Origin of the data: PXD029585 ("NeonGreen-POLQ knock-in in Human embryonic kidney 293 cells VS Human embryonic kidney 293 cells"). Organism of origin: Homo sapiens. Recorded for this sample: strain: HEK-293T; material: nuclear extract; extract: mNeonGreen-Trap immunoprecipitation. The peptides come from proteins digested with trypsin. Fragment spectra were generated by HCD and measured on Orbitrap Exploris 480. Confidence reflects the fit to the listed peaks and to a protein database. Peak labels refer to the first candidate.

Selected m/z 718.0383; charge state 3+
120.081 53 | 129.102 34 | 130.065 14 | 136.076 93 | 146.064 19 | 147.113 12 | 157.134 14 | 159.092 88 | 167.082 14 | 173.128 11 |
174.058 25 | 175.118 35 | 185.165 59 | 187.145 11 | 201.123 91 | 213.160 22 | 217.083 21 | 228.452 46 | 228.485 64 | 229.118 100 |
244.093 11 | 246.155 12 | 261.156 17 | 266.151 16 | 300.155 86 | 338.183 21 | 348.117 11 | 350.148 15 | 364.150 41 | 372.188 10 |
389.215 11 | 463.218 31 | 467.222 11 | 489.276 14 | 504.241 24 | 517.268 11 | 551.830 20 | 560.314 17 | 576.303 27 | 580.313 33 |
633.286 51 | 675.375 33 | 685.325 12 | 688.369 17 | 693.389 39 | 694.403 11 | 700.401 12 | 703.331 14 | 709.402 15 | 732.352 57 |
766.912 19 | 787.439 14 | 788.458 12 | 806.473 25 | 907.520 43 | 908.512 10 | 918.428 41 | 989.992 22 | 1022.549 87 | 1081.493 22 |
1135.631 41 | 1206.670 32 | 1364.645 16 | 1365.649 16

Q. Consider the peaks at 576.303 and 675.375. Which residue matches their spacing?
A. The gap comes to 99.072. The residue that fits is valine (V), residue mass 99.068.

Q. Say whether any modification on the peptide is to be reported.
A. No reportable modification.

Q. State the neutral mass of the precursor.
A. First m/z − 1.00728, then × 3: 2151.093 Da.

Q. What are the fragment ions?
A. 120.081 [immonium F], 129.102 [y1-H2O], 136.076 [immonium Y], 147.113 [y1], 159.092 [immonium W], 185.165 [a2], 213.160 [b2], 261.156 [y2], 364.150 [internal-SEF], 372.188 [y3-NH3], 389.215 [y3], 463.218 [internal-SEFV], 504.241 [y4], 576.303 [b5], 633.286 [y5], 675.375 [b6], 732.352 [y6], 788.458 [b7], 918.428 [y7], 1081.493 [y8], 1364.645 [y11], 1365.649 [y11 iso1]

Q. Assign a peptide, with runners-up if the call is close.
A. VISEFVIPSVYWVEDQNK, probability 99%

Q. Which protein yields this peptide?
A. E3 ubiquitin-protein ligase makorin-2 (MKRN2, Q9H000), residues 293 to 310.